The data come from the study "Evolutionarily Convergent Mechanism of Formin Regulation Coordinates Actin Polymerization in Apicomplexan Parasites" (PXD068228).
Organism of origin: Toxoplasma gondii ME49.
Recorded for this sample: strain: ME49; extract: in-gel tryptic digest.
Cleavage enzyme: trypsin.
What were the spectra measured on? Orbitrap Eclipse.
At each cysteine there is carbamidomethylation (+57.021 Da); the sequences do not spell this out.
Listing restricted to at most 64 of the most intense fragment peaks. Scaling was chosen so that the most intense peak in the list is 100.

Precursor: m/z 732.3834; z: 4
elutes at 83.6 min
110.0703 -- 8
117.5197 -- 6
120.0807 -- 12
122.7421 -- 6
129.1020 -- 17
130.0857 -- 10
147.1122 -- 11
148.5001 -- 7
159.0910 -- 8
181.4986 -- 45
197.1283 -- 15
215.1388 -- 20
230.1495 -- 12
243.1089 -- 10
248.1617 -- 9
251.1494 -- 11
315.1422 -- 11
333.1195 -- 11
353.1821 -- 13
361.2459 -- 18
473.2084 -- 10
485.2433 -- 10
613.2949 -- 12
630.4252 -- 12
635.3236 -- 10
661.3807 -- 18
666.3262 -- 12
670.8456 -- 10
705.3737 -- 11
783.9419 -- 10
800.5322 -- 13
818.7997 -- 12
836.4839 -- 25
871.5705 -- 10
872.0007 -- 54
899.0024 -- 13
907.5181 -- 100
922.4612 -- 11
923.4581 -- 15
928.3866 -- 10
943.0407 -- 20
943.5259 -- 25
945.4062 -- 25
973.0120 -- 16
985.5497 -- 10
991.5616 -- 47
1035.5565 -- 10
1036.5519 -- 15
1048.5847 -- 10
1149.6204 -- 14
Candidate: ELQNQAM[+15.9949]NPAAASQRPNFAAGLGVILTK (confident)
PTMs: oxidation on M7; Formula: C126H208N38O40S; Theoretical neutral mass: 2925.5131 Da; Mass error: -2.9 ppm; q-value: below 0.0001; Organism: Toxoplasma gondii; Measured neutral mass: 2925.504 Da
Ions assigned: y18++ at 907.5181; y17++ at 872.0007; y20++ at 991.5616; y16++ at 836.4839; b8 at 945.4062; y19++ at 943.0407; a2 at 215.1388; y3 at 361.2459; y20+++ at 661.3807; y1-H2O at 129.1020; y8 at 800.5322; y18-NH3++ at 899.0024; b3-H2O at 353.1821; y2-H2O at 230.1495; y6 at 630.4252; F immonium at 120.0807; b6-H2O at 666.3262; b5 at 613.2949; y1 at 147.1122; b8-NH3 at 928.3866; y9 at 871.5705; internal-QN at 243.1089; y21++ at 1048.5847; b4 at 485.2433; y1-NH3 at 130.0857; y2 at 248.1617